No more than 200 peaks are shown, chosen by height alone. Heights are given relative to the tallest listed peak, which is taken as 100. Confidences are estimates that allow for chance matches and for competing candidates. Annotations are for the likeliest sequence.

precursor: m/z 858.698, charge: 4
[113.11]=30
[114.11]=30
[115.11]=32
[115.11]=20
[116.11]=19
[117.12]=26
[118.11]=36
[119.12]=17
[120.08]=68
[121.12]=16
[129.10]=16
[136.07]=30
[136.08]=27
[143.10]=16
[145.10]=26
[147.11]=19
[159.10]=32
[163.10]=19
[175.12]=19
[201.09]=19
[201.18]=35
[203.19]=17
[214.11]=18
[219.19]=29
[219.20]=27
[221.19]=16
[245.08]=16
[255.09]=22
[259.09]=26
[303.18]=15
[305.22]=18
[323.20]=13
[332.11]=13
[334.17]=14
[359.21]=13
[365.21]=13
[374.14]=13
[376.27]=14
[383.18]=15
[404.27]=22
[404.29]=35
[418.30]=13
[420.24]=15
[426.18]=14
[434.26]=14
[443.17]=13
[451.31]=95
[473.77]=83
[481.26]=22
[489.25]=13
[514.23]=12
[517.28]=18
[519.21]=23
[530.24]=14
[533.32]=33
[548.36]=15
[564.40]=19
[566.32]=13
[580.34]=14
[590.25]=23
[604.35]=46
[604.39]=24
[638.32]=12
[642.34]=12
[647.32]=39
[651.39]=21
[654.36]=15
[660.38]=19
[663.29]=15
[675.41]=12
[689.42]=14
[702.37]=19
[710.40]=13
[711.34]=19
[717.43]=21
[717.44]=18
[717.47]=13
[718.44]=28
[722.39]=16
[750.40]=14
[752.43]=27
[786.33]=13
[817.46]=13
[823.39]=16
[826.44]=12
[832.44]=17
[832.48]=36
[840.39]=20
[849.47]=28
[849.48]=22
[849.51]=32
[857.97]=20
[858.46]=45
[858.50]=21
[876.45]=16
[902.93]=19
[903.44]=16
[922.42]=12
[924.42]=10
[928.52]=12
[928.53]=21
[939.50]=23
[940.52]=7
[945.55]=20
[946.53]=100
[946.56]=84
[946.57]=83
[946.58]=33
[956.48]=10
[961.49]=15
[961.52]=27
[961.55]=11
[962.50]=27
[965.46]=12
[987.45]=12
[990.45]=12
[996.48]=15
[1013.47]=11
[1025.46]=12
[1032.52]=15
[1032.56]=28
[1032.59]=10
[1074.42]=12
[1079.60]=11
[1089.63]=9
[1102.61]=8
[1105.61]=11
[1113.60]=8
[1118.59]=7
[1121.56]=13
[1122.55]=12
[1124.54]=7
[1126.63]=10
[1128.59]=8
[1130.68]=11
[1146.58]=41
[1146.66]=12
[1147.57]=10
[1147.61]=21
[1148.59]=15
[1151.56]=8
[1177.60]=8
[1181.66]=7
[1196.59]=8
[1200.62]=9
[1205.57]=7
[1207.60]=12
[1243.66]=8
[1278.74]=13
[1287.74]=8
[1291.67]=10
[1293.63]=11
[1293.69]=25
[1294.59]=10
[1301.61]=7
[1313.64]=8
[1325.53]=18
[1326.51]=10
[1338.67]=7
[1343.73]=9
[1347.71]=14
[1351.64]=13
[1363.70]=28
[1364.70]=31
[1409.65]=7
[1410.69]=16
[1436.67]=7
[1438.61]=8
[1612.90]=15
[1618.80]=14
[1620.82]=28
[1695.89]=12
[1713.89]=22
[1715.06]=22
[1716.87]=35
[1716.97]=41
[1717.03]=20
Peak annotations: -
Matches: no reliable match

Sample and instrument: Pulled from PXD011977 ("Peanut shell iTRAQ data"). Source organism: Arachis hypogaea. Conditions of this sample: run type: fraction series; material: shell; extract: high-pH reversed-phase peptide fraction; itraq channels: mixed treatment conditions. Proteins were cut into peptides with trypsin. The mass spectrometer was TripleTOF 5600.